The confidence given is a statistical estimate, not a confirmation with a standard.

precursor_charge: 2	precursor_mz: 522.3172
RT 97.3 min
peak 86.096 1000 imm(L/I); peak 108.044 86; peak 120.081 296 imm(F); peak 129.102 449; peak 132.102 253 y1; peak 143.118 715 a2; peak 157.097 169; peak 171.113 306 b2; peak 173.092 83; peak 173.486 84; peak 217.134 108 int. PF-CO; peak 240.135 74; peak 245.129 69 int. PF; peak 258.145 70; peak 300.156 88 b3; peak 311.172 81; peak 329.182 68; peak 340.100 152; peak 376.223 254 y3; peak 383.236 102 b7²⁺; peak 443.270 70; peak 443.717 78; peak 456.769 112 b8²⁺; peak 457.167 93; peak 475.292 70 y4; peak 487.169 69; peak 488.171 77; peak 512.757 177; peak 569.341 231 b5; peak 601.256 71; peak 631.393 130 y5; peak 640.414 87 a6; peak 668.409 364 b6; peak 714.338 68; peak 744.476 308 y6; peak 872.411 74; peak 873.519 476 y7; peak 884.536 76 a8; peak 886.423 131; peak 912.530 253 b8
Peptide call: GLELRVPFL (prob. 99%)
PTMs: none
Matched intensity: 70%
Bonds covered: 7 of 8
Source protein: Asparagine synthetase [glutamine-hydrolyzing] (ASNS, P08243)
Location: 413-421
Protein's organism: Homo sapiens

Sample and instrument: The sample under study is from Homo sapiens. The sample: run type: fraction series; strain: SK-N-MC expressing HLA-A*02:01; material: cells; health: Ewing sarcoma; treatment: interferon gamma; dose: 100 IU/mL; time: 24 h; extract: HLA class I peptides (bb7.2 immunoprecipitation); fraction: 4. Data were acquired on peptides that had not been treated with a protease. MS instrument: Orbitrap Fusion | fragmentation: HCD.